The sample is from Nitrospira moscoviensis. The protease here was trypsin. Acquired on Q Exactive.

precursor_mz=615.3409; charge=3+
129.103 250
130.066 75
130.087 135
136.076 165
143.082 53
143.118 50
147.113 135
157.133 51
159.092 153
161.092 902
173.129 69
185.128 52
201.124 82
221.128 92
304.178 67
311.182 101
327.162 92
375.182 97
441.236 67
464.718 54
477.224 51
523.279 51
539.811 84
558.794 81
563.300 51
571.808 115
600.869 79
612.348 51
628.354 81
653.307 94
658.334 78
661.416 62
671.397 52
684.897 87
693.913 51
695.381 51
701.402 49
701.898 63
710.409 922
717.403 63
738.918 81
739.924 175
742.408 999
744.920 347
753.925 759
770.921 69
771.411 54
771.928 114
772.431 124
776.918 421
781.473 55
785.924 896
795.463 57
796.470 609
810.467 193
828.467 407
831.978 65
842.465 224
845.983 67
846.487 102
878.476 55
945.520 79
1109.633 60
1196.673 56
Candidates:
* AM(+15.99)RPSVTLNRIIDSIAA: 99%
Mods: oxidation on M2; Calculated mass: 1842.9986 Da; Mass error: +1.2 ppm; Bonds covered: 8 of 16; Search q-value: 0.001; Protein: Isocitrate dehydrogenase [NADP] (idh, A0A0K2G8E9); Position in protein: 727-743; Order not fixed by the main ion series: A1-R3, P4-V6, T7-R10
Assignments: 143.082 = y2-H2O+; 161.092 = y2+; 311.182 = b3-CH4SO+; 375.182 = b3+; 563.300 = b10-NH3++; 571.808 = b10++; 628.354 = b11++; 658.334 = b6+; 684.897 = b12++; 695.381 = b7-CH4SO+; 742.408 = b13++; 776.918 = b14-H2O++; 785.924 = b14++; 842.465 = b15++; 878.476 = y16-NH3++